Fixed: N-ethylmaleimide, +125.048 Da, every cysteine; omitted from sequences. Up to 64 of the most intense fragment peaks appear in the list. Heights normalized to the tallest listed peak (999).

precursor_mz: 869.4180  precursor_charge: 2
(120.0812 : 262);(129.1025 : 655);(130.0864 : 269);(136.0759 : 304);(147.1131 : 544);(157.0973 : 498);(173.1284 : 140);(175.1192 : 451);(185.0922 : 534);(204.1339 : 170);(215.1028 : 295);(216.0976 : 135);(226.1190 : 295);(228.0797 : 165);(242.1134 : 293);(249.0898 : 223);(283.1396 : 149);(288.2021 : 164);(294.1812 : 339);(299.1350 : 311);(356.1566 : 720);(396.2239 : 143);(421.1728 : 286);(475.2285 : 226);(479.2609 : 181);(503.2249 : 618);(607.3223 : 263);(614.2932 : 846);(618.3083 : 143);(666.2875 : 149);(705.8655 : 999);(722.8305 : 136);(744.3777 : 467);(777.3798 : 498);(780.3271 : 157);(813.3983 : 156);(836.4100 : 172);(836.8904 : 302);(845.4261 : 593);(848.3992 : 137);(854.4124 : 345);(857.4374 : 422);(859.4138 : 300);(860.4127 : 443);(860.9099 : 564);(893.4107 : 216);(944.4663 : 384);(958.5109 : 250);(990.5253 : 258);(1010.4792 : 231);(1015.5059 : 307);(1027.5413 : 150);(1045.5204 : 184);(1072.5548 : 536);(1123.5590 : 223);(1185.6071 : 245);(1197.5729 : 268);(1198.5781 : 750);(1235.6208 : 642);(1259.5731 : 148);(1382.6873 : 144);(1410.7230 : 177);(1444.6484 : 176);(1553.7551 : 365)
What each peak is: immonium F 120.0812; y1-H2O 129.1025; y1-NH3 130.0864; immonium Y 136.0759; y1 147.1131; a2 157.0973; b2 185.0922; b3 242.1134; y2 294.1812; b4 299.1350; b5 356.1566; a6 475.2285; y4 479.2609; b6 503.2249; y5 607.3223; y10²⁺ 618.3083; b7 666.2875; b14²⁺ 722.8305; y6 744.3777; y14²⁺ 777.3798; b8 780.3271; y7 845.4261; prec-H2O²⁺ 860.4127; prec-NH3²⁺ 860.9099; b9 893.4107; y8 958.5109; y9 1072.5548; y10 1235.6208; b12 1259.5731; y11 1382.6873; b14 1444.6484; y14 1553.7551
Best candidate: [Delta:H(2)C(2)]-SAGGGFYNLTHQNAFK
Estimated probability: 85%
Alternative assignments: none of these - 15%
Modified residues: an acetaldehyde adduct on the N-terminus
Explained intensity: 55%
Bond coverage: 13 of 15
Protein match: E3 SUMO-protein ligase RanBP2 (Nup358, A0A0B4K7J2)
Neutral mass: 1736.821 Da
Residues the ladder does not order: S1-A2, N13-A14

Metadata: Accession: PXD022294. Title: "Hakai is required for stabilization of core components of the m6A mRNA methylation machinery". Sample: Drosophila melanogaster. The sample: strain: S2R+; material: cells; genotype: control knockdown (lacZ dsRNA). The proteins underwent trypsin digestion. The spectra come from Q Exactive Plus, and fragmentation was by HCD.